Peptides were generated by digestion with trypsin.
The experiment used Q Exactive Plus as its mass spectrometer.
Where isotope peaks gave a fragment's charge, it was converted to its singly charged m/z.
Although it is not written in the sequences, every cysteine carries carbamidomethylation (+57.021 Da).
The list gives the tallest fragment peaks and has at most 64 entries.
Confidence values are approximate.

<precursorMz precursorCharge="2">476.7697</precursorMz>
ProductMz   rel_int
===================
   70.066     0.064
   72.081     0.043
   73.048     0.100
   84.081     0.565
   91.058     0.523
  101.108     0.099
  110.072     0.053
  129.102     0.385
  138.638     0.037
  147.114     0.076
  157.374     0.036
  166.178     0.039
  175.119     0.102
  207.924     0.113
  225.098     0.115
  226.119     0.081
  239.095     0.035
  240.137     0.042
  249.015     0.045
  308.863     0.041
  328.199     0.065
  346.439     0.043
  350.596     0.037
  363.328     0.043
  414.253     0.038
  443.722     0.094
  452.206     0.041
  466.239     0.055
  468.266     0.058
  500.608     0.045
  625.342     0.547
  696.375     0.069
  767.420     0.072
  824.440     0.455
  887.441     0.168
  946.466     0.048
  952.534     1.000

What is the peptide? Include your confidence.
KGAAPNPAAR
Posterior probability: 99%

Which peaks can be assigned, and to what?
175.119: y1+, 414.253: y4+, 625.342: y6+, 696.375: y7+, 767.420: y8+, 824.440: y9+, 328.199: b4+, 240.137: b3-NH3+, 101.108: a1+, 952.534: precursor+, 70.066: P immonium, 84.081: K-NH3 immonium

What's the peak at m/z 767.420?
m/z 767.420 is identified as y8+, representing the last 8 residues (AAPNPAAR), charge 1+.